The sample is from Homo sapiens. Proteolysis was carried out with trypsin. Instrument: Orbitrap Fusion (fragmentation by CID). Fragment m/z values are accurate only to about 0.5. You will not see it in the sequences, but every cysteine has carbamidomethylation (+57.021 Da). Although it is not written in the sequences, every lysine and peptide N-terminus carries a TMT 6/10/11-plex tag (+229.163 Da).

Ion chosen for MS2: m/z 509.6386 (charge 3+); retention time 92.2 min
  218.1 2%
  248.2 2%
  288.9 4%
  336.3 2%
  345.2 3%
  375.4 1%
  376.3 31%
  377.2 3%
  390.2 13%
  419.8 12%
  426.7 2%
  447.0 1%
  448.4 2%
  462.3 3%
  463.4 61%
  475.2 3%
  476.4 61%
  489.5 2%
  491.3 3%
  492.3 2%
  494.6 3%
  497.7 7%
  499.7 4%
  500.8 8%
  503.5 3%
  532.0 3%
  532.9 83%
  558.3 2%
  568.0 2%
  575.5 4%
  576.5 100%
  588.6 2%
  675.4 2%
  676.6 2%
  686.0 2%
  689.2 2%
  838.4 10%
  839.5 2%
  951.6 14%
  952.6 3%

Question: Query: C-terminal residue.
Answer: K (lysine).

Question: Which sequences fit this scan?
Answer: {"ASVGMYLISK": "very strong"}

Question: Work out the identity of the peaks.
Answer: 576.5: y3; 532.9: b8++; 476.4: b7++; 463.4: y2; 376.3: y1; 951.6: b7; 419.8: b6++; 838.4: b6; 288.9: y3++; 345.2: y4++; 952.6: b7 13C; 377.2: y1 13C; 839.5: b6 13C; 675.4: b5

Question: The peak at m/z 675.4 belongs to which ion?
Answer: The ion at m/z 675.4 is b5, corresponding to the first 5 residues (ASVGM), charge 1+.

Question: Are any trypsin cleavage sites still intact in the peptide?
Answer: No missed sites.

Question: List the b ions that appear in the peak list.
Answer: b5, b6, b7 and b8.

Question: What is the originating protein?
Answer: Asparagine synthetase [glutamine-hydrolyzing] (ASNS, P08243), residues 341 to 350.